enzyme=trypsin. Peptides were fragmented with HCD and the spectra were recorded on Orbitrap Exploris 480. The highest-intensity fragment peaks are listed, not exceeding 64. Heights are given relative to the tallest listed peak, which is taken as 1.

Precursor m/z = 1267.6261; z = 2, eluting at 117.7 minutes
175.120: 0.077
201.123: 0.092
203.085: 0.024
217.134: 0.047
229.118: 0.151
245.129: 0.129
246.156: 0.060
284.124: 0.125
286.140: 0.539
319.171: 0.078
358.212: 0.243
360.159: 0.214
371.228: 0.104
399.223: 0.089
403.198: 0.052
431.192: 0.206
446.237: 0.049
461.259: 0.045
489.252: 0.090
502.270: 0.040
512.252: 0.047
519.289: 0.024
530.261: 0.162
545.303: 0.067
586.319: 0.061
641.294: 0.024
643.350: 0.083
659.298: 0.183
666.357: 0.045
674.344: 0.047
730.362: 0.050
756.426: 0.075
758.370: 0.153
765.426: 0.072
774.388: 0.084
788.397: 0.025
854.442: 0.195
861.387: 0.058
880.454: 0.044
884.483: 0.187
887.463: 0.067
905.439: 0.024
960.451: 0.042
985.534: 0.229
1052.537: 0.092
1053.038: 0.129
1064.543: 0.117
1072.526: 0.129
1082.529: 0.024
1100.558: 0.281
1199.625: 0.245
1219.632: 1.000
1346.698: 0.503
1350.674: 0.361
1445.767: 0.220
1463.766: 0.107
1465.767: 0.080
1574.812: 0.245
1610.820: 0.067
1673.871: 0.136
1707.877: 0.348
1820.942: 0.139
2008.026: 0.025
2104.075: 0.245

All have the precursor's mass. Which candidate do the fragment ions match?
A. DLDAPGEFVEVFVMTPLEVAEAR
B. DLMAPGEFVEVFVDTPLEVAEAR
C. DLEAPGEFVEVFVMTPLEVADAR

The answer is B.

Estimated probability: 99%
Fragment annotation:
175.120	y1
246.156	y2
446.237	y4
545.303	y5
674.344	y6
884.483	y8
985.534	y9
1100.558	y10
1199.625	y11
1346.698	y12
1445.767	y13
1574.812	y14
1673.871	y15
1820.942	y16
2104.075	y19
1052.537	y19(2+)
229.118	b2
360.159	b3
431.192	b4
861.387	b8
960.451	b9
201.123	a2
203.085	internal MA
284.124	internal PGE
530.261	internal PGEFV
1053.038	y19(2+) iso1